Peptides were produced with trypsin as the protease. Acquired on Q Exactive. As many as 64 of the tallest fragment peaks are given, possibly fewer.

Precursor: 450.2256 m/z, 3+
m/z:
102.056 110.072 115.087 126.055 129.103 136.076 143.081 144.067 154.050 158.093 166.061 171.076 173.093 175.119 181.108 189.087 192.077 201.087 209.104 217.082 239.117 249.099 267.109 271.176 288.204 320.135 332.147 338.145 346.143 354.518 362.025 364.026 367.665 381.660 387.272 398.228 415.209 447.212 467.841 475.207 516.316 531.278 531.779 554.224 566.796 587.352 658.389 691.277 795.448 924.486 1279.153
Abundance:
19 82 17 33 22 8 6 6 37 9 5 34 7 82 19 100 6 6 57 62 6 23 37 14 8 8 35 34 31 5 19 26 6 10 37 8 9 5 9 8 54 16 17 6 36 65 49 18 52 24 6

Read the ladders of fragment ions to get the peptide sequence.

A neutral mass of 1347.655 Da follows from the precursor at m/z 450.2256 with charge 3+.

In the y series, reading runs from the C-terminus and begins at water plus a proton (19.018):
y1 175.119: +156.101 = R
y2 288.204: +113.085 = L/I
y3 387.272: +99.068 = V
y4 516.316: +129.044 = E
y5 587.352: +71.036 = A
y6 658.389: +71.037 = A
y7 795.448: +137.059 = H
y8 924.486: +129.038 = E
From the final y ion to the full peptide (MH+): 424.18 = residues left unassigned

With a proton (1.007) as the starting point, the b ladder from the N-terminus reads:
b2 217.082: +216.075 = maybe D + T, or E + S; order not shown
b? 554.224: +337.142 = residues left unassigned
b? 691.277: +137.053 = H

Joining the ladders at b 217.082 and y 924.486: 208.10 = maybe A + H; order not shown

What the steps support is <216.075><208.10>EHAAEVLR; they leave the rest open. Leu and Ile weigh the same, so both are written L.

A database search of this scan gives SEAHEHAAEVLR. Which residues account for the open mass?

216.075 Da is SE, whose residues add up to 216.075.
208.10 Da is AH, whose residues add up to 208.096.
Calculated mass 1347.653 Da; observed 1347.655 Da.

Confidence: secure
Assigned peaks: 189.09 is a2, 110.07 is imm. H, 175.12 is y1, 587.35 is y5, 217.08 is b2, 209.10 is internal-AH, 516.32 is y4, 795.45 is y7, 658.39 is y6, 267.11 is internal-HE, 387.27 is y3, 566.80 is y10(2+), 338.15 is internal-EAH, 346.14 is b6(2+), 924.49 is y8, 249.10 is internal-HE-H2O, 102.06 is imm. E, 181.11 is internal-AH-CO, 691.28 is b6, 531.78 is y9(2+)+i, 115.09 is internal-AA-CO, 531.28 is y9(2+), 271.18 is y2-NH3, 381.66 is b7(2+), 158.09 is y1-NH3, 320.14 is internal-EAH-H2O, 288.20 is y2, 398.23 is y7(2+), 475.21 is internal-AHEH, 173.09 is internal-EA-CO, 201.09 is internal-EA, 554.22 is b5, 143.08 is internal-AA